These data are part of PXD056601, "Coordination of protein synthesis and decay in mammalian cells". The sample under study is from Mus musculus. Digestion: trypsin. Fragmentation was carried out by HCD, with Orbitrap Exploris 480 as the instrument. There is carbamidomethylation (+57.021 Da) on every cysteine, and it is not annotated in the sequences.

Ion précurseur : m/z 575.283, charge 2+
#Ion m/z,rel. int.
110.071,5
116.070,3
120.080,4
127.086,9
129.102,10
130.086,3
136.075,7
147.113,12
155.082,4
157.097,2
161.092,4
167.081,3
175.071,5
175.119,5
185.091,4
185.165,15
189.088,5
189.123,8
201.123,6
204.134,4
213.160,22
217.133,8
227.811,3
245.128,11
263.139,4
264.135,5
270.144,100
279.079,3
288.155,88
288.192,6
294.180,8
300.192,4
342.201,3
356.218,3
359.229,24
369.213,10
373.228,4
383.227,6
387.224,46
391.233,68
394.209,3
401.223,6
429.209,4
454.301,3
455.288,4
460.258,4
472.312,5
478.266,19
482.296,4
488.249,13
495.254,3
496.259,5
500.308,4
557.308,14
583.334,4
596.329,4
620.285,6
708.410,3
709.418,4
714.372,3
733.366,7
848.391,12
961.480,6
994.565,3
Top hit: STLDINEMAR (prob. 90%)
Calculated monoisotopic mass: 1148.5496 Da; Intensity explained: 6%; Backbone bonds with an ion: 5 of 9; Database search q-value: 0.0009; Protein match: Cytospin-A (Specc1l, Q2KN98); Neutral mass: 1148.551 Da
Fragment assignments: a2 = 161.092; y1 = 175.119; b2 = 189.088; y5 = 620.285; y6 = 733.366; y7 = 848.391; y8 = 961.480